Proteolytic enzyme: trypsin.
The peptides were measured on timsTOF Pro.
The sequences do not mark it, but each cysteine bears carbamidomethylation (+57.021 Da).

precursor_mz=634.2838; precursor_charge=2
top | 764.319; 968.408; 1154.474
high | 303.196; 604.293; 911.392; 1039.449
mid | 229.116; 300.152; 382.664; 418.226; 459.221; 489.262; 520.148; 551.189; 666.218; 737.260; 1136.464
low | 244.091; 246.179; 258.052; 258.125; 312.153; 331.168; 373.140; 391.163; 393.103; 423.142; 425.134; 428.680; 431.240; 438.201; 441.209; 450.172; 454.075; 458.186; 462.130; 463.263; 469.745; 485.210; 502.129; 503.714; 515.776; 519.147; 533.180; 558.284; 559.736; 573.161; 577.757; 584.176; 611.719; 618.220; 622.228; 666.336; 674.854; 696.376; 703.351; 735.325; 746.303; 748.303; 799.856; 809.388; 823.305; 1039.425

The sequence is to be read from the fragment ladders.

The precursor's neutral mass is 1266.553 Da, given m/z 634.2838 and charge 2+.

The y ladder begins at 19.018 (water plus a proton) and is read from the C-terminus:
y2 246.179: +227.161 = possibly K + V (order not shown)
y3 303.196: +57.017 = G
y4 418.226: +115.030 = D
y5 489.262: +71.036 = A
y6 604.293: +115.031 = D
y7 764.319: +160.026 = C(+57.02)
y8 911.392: +147.073 = F
y9 968.408: +57.016 = G
y10 1039.449: +71.041 = A
y11 1154.474: +115.025 = D
Subtract the last y ion from the whole peptide (MH+): 113.09 = L/I

b series | from N-terminus | start H+ (1.007):
b2 229.116: +228.109 = possibly D + L/I, or E + V, or M + P (order not shown)
b3 300.152: +71.036 = A

Reading, N- to C-terminus: LDAGFCDADG(227.161 Da) (unresolved stretches are given as masses). L = Leu or Ile.

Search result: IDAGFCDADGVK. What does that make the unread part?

VK accounts for the 227.161 gap (calc. 227.163).
Its calculated mass is 1266.555 Da, and the precursor gives 1266.553.

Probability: 99%
Ions assigned: 229.116 -> b2; 244.091 -> DAG internal; 246.179 -> y2; 300.152 -> b3; 303.196 -> y3; 382.664 -> y7^2+; 418.226 -> y4; 489.262 -> y5; 604.293 -> y6; 746.303 -> y7-H2O; 764.319 -> y7; 911.392 -> y8; 968.408 -> y9; 1039.449 -> y10; 1136.464 -> y11-H2O; 1154.474 -> y11